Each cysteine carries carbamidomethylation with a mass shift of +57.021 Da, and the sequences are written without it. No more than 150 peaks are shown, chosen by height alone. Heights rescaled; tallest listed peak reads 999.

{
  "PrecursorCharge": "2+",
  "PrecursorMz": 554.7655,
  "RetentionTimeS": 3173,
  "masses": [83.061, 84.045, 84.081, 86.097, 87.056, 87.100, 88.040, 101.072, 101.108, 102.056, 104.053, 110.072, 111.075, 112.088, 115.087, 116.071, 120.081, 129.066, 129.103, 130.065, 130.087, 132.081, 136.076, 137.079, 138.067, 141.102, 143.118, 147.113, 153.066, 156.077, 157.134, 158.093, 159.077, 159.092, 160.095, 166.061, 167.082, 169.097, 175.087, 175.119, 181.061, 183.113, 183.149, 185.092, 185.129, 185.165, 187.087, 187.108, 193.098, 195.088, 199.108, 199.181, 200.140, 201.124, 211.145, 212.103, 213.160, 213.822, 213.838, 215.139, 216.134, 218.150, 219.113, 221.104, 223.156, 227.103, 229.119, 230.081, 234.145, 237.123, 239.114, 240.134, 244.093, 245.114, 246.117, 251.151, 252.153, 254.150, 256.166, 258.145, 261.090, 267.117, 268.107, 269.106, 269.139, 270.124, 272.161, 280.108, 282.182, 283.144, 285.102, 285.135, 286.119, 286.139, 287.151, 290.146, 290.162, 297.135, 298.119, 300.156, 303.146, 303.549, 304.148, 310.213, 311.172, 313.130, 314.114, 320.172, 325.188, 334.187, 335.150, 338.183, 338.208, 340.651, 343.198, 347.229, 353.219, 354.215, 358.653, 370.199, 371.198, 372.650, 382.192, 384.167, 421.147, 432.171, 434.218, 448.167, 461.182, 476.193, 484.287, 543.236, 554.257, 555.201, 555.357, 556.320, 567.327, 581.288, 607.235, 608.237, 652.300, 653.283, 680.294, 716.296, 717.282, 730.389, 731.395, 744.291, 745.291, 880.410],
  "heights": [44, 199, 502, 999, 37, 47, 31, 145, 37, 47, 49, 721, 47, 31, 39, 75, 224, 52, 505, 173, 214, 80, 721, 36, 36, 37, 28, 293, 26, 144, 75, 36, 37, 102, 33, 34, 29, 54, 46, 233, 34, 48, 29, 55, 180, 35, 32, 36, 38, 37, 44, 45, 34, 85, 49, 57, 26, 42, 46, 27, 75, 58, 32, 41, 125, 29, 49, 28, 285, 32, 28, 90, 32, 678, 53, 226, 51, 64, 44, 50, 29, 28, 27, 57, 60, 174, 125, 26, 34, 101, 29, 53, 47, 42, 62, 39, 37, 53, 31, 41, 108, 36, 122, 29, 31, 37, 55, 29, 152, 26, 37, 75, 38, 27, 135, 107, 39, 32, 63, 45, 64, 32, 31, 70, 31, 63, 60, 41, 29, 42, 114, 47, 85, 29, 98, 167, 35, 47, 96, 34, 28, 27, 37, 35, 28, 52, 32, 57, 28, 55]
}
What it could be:
#1 IDGNQFVCR (fairly high)
Mods: only the fixed ones | Formula: C46H73N15O15S | Monoisotopic mass: 1107.5131 Da | Mass error: +3.0 ppm | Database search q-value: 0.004 | Precursor neutral mass: 1107.516 Da
Peak assignments: 175.119: y1; 335.150: y2; 434.218: y3; 581.288: y4; 880.410: y7; 229.119: b2; 158.093: y1-NH3; 201.124: a2; 258.145: a3; 84.045: imm. Q-NH3; 86.097: imm. L/I; 87.056: imm. N; 88.040: imm. D; 101.072: imm. Q; 112.088: imm. R-NH3; 120.081: imm. F; 87.100: imm. L/I isotope

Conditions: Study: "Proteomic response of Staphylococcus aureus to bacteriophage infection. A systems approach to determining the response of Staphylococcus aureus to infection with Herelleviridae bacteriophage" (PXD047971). The sample was taken from Staphylococcus aureus. Sample conditions: strain: SA191REV (sequence type 239); material: cells; medium: LB. The protein sample was treated with trypsin for digestion. Analysis was carried out on Q Exactive HF.